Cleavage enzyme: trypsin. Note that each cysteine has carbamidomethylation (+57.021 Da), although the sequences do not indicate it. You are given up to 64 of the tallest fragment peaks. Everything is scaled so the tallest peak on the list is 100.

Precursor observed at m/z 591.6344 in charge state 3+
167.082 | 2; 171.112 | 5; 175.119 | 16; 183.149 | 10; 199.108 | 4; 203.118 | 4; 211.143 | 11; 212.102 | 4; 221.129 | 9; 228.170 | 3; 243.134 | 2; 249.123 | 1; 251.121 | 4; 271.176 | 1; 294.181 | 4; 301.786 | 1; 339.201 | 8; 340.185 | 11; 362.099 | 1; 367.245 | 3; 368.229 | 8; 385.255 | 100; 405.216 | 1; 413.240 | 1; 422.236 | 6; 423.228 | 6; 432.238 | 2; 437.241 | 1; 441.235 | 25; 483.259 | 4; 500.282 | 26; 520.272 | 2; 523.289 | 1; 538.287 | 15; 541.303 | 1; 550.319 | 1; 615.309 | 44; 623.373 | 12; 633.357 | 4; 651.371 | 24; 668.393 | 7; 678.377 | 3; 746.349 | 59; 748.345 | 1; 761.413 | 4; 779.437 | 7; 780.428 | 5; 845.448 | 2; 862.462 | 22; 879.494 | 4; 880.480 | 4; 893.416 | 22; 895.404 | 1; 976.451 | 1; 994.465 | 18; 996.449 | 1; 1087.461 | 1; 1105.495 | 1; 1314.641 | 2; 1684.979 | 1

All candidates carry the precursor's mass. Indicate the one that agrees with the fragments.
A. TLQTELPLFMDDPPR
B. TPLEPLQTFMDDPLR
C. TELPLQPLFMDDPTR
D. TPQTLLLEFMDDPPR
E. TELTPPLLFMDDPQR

B fits best.

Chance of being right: 99%
Peak identities:
ion	m/z
y3	385.26
y6	746.35
y5	615.31
y4	500.28
b4	441.24
b6	651.37
b8-H2O	862.46
y7	893.42
y8	994.47
y1	175.12
b5	538.29
a6	623.37
internal-PL	211.14
internal-PLE	340.19
internal-PL-CO	183.15
internal-TF-CO	221.13
y3-NH3	368.23
internal-PLQ	339.20
b4-H2O	423.23
a2	171.11
b8	880.48
b2	199.11
b3-H2O	294.18
b7-H2O	761.41
y4-NH3	483.26
b6-H2O	633.36
y3-H2O	367.25
internal-PLEPLQ	678.38
internal-LE	243.13
y11-H2O	1314.64
b5-H2O	520.27
internal-PLEP	437.24
y9-NH3	1105.50
y2-NH3	271.18
internal-TF	249.12
internal-MDD	362.10
internal-PLEPL	550.32
y8-H2O	976.45
a4	413.24